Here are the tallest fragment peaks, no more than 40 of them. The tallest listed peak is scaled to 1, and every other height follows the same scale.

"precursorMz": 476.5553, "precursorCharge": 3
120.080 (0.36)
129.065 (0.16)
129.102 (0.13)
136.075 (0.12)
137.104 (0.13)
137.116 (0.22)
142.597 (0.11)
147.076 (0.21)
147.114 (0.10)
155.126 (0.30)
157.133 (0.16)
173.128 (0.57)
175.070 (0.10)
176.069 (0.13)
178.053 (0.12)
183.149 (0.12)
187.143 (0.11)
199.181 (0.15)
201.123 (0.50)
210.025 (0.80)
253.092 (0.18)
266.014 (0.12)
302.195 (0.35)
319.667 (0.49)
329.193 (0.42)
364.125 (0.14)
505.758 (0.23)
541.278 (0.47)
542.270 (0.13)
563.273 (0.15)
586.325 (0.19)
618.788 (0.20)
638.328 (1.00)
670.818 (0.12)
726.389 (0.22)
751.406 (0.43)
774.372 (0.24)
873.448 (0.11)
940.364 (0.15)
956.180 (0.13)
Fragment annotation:
155.126  y1+ +K(+8.01)
302.195  y2+ +F
774.372  y6+
873.448  y7+ +V
505.758  y8++ +H
563.273  y9++ +D
670.818  y11++ +SQ
175.070  b2+ +SS
137.116  y1-H2O+
618.788  y10-NH3++
147.076  a2+
120.080  imm(F)
Top candidate: SSQDHVDEEVFK(+8.01)
Probability correct: 0.99
Modified residues: a heavy SILAC label on K12; Elemental formula: C54[13C]6H90N14[15N]2O24; Calculated mass: 1426.6456 Da; Precursor mass error: -1.1 ppm; Intensity explained: 26%; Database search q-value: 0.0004; From protein: Serine/threonine-protein kinase RIO1 (RIOK1, Q9BRS2); Organism: Homo sapiens; Measured neutral mass: 1426.644 Da

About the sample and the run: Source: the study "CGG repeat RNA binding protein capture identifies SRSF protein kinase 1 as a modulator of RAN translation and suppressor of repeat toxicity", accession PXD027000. The material is from Homo sapiens. Conditions of this sample: strain: HEK293T; material: cells; extract: FLAG pull-down of PP7-tagged RNA. Peptides were generated by digestion with trypsin. The spectra come from Orbitrap Fusion, and fragmentation was by HCD.